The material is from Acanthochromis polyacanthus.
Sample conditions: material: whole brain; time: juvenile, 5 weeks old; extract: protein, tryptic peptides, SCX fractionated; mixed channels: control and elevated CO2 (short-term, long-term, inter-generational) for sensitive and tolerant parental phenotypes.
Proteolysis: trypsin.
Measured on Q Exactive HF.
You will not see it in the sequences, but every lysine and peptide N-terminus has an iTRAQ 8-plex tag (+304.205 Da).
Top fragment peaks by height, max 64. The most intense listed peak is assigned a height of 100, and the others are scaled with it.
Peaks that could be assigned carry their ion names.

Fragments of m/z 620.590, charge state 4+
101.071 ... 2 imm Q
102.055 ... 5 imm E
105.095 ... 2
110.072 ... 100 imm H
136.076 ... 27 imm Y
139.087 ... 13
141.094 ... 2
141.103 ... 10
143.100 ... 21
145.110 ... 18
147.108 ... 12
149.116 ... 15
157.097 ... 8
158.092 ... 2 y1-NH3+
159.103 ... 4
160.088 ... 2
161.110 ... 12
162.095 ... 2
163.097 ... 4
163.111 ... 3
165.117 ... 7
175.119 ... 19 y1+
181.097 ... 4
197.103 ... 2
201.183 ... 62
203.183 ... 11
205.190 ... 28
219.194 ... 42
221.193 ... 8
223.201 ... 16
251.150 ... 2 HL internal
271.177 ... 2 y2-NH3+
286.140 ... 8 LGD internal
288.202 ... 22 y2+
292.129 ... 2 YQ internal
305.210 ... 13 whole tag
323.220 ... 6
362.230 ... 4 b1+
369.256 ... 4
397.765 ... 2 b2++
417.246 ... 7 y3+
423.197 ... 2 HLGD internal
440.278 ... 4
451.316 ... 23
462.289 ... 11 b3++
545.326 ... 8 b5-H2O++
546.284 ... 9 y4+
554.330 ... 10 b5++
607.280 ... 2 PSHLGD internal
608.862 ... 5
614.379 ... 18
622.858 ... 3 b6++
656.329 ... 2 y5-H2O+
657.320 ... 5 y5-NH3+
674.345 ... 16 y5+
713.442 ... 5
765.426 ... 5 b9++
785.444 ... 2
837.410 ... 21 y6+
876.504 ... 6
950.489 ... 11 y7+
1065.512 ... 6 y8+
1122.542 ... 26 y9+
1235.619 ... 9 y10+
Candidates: {"GKEPSHLGDIYQEELR": "very high, 99%"}
Modified residues: only the fixed ones
Calculated mass: 2478.3328 Da
Share of listed intensity explained: 49%
Bonds covered: 14 of 15
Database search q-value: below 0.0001
Precursor neutral mass: 2478.331 Da
Order not fixed by the main ion series: P4-S5